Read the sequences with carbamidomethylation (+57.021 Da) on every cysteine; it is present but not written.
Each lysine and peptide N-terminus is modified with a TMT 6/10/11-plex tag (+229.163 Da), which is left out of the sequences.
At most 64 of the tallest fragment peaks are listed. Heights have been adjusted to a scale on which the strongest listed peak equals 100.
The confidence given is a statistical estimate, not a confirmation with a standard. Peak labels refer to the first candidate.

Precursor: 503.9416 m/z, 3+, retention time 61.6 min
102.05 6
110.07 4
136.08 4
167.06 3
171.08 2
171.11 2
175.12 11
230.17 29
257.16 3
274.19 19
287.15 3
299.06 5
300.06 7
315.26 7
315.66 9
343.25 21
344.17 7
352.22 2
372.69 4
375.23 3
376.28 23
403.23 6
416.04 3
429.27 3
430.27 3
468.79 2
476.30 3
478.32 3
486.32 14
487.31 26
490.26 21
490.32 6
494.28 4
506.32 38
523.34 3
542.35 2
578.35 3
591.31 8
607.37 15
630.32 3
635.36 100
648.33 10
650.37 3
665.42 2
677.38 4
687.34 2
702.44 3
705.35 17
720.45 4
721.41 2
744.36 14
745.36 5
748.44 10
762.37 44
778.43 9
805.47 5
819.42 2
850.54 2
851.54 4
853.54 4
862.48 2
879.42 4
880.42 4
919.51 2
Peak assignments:
ion	m/z
y1 +R	175.12
y2 +V	274.19
y3 +E	403.23
y4 +S	490.26
y5 +T	591.31
y6 +G	648.33
y7 +G	705.35
y8 +G	762.37
b1 +L	343.25
b2 +Y	506.32
b3 +E	635.36
b4 +I	748.44
b5 +G	805.47
b6 +G	862.48
b7 +G	919.51
y2-17	257.16
y5-18^2+	287.15
y6-18	630.32
y6-18^2+	315.66
y7-18	687.34
y7-18^2+	344.17
y8-18	744.36
y8-18^2+	372.69
a1	315.26
a2	478.32
a3	607.37
a4	720.45
internal IG	171.11
imm(E)	102.05
imm(Y)	136.08
cleaved tag	230.17
Hits: {"LYEIGGGTSEVR": 0.99}
Mods: only the fixed ones; Elemental formula: C63[13C]4H109N16[15N]O22; Calculated monoisotopic mass: 1508.8038 Da; Error: -0.5 ppm; Intensity explained: 72%; Bond coverage: 11 of 11; Protein match: Isovaleryl-CoA dehydrogenase, mitochondrial (IVD, A0ABI7Y7Z3); Protein positions: 405-416; Taxon: Felis catus; Residues the ladder does not order: none

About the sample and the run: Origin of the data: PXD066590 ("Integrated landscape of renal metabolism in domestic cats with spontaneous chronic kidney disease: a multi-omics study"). The sample was sourced from Felis catus. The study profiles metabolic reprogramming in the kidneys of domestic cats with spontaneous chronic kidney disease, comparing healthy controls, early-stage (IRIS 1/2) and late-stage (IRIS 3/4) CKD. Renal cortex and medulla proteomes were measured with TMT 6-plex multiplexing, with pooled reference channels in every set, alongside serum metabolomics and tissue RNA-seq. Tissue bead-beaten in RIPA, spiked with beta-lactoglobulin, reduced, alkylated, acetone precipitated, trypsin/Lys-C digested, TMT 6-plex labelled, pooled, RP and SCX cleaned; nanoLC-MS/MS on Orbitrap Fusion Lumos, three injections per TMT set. The sample: material: kidney medulla. Cleaved with trypsin. Which instrument? Orbitrap Fusion Lumos.